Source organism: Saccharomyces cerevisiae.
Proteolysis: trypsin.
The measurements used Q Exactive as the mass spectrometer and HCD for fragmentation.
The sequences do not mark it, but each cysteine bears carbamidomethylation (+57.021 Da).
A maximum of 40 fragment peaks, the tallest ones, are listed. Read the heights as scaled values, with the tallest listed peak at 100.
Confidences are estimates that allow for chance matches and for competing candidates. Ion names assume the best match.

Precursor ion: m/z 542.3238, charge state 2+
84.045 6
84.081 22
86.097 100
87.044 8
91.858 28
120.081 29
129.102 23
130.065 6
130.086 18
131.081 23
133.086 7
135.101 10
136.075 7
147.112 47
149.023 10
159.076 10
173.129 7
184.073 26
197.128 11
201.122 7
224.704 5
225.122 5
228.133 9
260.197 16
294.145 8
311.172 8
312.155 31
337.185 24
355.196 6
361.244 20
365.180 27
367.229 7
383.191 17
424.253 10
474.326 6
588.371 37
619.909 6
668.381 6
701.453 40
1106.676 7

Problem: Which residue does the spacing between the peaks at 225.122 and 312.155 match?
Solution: The spacing of 87.033 matches serine (S), whose residue mass is 87.032.

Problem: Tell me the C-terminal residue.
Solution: Lysine, i.e. K.

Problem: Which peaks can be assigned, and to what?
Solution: y1 +K 147.112; y2 +I 260.197; y3 +T 361.244; y4 +I 474.326; y5 +N 588.371; y6 +L 701.453; b2 +(-17.03)-QL 225.122; b3 +S 312.155; b4 +A 383.191; y1-18 129.102; y1-17 130.086; b3-18 294.145; b4-18 365.180; a1 84.045; a2 197.128; a4 355.196; int(SA-28) 131.081; int(SA) 159.076; int(LS-28) 173.129; int(LS) 201.122; int(LN) 228.133; imm K-17 84.081; imm L/I 86.097

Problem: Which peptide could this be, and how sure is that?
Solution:
1. (-17.03)-QLSALNITIK, probability 99%

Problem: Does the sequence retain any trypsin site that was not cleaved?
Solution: None were missed.

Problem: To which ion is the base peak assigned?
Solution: Identity of m/z 86.097: imm L/I - the immonium ion of leucine or isoleucine.